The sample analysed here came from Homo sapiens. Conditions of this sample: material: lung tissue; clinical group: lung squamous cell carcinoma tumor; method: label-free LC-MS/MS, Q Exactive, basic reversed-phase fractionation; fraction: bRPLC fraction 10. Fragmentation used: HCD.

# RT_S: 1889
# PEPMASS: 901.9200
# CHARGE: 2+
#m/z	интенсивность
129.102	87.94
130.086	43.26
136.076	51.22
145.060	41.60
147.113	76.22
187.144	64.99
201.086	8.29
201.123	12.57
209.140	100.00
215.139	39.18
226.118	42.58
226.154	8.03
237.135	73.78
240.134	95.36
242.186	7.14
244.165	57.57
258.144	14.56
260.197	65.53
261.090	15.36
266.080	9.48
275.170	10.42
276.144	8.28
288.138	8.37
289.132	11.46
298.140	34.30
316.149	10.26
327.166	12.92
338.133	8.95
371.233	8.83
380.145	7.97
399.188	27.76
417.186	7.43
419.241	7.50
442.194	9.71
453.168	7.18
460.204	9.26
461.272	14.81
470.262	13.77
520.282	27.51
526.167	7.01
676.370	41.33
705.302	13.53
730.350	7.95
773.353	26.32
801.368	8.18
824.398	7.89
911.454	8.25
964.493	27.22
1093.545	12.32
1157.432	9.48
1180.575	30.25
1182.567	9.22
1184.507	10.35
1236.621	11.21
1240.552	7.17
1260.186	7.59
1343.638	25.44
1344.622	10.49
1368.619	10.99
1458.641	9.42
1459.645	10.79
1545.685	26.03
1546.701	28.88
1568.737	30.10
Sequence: (+43.01)-TISDYSEC(+57.02)KGVMEIK (prob. 99%)
Modifications: carbamylation on the N-terminus and carbamidomethylation on C8 | Molecular formula: C75H123N19O28S2 | Mass error: +1.6 ppm | Bond coverage: 12 of 14 | Protein's organism: Homo sapiens
Labelled peaks: 147.113 -> y1; 260.197 -> y2; 520.282 -> y4; 676.370 -> y6; 964.493 -> y8; 1093.545 -> y9; 1180.575 -> y10; 1343.638 -> y11; 1458.641 -> y12; 1545.685 -> y13; 773.353 -> y13++; 145.060 -> b1; 258.144 -> b2; 460.204 -> b4; 1184.507 -> b10; 129.102 -> y1-H2O; 130.086 -> y1-NH3; 242.186 -> y2-H2O; 371.233 -> y3-H2O; 240.134 -> b2-H2O; 327.166 -> b3-H2O; 442.194 -> b4-H2O; 201.123 -> int(IS); 261.090 -> int(ME); 288.138 -> int(GVM); 289.132 -> int(C(+57.02)K); 298.140 -> int(ISD-H2O); 316.149 -> int(ISD); 380.145 -> int(YSE); 136.076 -> immonium Y; 1459.645 -> y12 isotope; 1546.701 -> y13 isotope